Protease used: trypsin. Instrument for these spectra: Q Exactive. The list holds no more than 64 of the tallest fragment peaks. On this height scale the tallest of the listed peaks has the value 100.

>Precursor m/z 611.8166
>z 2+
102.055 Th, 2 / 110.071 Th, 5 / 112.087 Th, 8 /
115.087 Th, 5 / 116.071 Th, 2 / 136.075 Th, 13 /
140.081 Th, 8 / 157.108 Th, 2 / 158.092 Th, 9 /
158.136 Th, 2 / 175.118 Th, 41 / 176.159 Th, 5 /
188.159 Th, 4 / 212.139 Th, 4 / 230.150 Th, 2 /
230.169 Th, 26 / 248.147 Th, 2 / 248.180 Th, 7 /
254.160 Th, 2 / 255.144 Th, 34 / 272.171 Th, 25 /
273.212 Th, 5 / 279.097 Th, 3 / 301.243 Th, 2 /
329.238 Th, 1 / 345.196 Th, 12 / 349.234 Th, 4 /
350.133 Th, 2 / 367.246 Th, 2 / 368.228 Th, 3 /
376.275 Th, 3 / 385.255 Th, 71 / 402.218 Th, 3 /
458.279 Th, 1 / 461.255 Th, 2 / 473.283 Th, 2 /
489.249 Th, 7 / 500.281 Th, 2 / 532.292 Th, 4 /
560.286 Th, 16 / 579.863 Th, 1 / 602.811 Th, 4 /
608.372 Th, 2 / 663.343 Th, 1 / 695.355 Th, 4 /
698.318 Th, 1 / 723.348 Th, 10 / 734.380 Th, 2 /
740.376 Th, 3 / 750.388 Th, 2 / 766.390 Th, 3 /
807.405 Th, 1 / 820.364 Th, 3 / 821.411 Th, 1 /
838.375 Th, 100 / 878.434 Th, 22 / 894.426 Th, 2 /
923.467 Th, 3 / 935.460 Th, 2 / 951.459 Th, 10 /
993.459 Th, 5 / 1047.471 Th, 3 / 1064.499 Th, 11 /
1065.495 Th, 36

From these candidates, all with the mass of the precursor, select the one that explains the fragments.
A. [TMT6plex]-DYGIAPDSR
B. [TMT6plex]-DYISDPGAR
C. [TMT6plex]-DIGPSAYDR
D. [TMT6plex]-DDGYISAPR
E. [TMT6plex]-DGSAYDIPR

Answer: E

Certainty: 0.99
Explained peaks: 838.375 -> b6, 385.255 -> y3, 175.118 -> y1, 255.144 -> y2-NH3, 230.169 -> whole tag, 272.171 -> y2, 878.434 -> y8, 560.286 -> b4, 136.075 -> immonium Y, 345.196 -> b1, 951.459 -> b7, 723.348 -> b5, 158.092 -> y1-NH3, 112.087 -> immonium R-NH3, 489.249 -> b3, 602.811 -> precursor-H2O^2, 695.355 -> a5, 532.292 -> a4, 368.228 -> y3-NH3, 820.364 -> b6-H2O, 279.097 -> int. YD, 923.467 -> a7, 402.218 -> b2, 461.255 -> a3, 500.281 -> y4, 367.246 -> y3-H2O, 254.160 -> y2-H2O, 734.380 -> y6, 350.133 -> int. AYD, 157.108 -> y1-H2O, 821.411 -> y7, 663.343 -> y5